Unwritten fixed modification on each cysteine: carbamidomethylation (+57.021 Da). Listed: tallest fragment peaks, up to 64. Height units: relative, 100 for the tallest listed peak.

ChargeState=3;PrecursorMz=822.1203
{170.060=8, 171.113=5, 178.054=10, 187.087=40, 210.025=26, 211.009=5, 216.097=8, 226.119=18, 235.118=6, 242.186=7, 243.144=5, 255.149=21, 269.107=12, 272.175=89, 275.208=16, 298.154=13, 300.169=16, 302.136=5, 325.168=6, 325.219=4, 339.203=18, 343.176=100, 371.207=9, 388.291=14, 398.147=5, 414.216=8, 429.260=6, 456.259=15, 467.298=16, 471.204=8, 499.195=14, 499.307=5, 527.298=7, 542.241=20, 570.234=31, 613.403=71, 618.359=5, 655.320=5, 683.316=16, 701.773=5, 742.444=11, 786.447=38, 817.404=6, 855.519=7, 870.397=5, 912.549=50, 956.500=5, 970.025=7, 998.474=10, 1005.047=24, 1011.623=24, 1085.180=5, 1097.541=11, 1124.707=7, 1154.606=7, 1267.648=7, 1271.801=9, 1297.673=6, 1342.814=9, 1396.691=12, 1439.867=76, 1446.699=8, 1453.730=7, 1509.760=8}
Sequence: GVWIATEMHPAFLVGLEPQLKK
Estimated probability: 99%
Calculated monoisotopic mass: 2463.3348 Da
Precursor mass error: +1.7 ppm
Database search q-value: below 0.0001
Organism: Leishmania tarentolae
Precursor neutral mass: 2463.339 Da
Ions assigned: y(2) +KK at 275.208, y(3) +L at 388.291, y(5) +PQ at 613.403, y(6) +E at 742.444, y(7) +L at 855.519, y(8) +G at 912.549, y(9) +V at 1011.623, y(10) +L at 1124.707, y(12) +AF at 1342.814, y(13) +P at 1439.867, y(18)²⁺ at 1005.047, b(3) +GVW at 343.176, b(4) +I at 456.259, b(5) +A at 527.298, b(13) at 1453.730, b(3)-H2O at 325.168, internal-GL at 171.113, internal-PQ at 226.119, internal-HP at 235.118, internal-LK at 242.186, internal-MH at 269.107, internal-WI-CO at 272.175, internal-WI at 300.169, internal-ATE at 302.136, internal-PQL at 339.203, internal-WIA at 371.207, internal-EMH at 398.147, internal-PQLK at 467.298, internal-TEMH at 499.195

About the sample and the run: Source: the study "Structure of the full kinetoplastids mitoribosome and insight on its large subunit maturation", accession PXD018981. Species listed for the study: Leishmania tarentolae and Trypanosoma cruzi cruzi. Proteolysis: trypsin. Acquired on Q Exactive with HCD.